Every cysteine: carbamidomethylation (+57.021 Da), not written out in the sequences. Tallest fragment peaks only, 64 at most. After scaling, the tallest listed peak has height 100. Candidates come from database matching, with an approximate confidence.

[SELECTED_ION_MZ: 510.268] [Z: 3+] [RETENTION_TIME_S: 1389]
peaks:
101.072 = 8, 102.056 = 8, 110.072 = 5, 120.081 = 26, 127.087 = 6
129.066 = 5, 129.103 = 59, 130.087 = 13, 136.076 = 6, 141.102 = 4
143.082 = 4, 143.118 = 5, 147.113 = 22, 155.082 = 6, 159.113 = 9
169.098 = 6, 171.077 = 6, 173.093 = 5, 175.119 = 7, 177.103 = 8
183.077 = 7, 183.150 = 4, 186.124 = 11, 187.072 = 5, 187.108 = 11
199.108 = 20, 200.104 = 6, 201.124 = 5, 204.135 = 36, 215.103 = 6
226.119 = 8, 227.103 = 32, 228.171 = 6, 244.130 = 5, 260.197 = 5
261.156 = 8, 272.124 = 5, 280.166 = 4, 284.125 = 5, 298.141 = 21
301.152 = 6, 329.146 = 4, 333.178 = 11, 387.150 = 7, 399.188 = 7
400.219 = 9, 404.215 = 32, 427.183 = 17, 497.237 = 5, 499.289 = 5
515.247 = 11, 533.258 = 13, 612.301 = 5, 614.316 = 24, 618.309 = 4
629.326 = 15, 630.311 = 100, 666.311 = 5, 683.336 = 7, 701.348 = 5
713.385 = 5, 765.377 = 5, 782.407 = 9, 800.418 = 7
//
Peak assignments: 147.113 y1; 204.135 y2; 333.178 y3; 404.215 y4; 533.258 y5; 630.311 y6; 228.171 b2; 400.219 b4; 499.289 b5; 614.316 b6; 713.385 b7; 800.418 b8; 129.103 y1-H2O; 130.087 y1-NH3; 186.124 y2-H2O; 187.108 y2-NH3; 515.247 y5-H2O; 612.301 y6-H2O; 782.407 b8-H2O; 683.336 b14-NH3(2+); 187.072 internal EG; 199.108 internal PE-CO; 215.103 internal DV; 227.103 internal PE; 272.124 internal GDV; 298.141 internal PEA; 301.152 internal KGD; 387.150 internal GDVD; 427.183 internal PEAE; 102.056 imm. E
Ranking:
  VKGDVDVSVPEAEGK 0.99
Modified residues: none; Share of listed intensity explained: 70%; Source protein: AHNAK nucleoprotein (AHNAK, A0A3Q2HJF2); Location: 2463-2477; Neutral mass: 1527.782 Da; Residues whose order the peaks leave open: V1-K2, G3-D4

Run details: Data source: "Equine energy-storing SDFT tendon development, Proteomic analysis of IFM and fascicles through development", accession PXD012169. The specimen is from Equus caballus. The peptides come from proteins digested with trypsin. What were the spectra measured on? Q Exactive.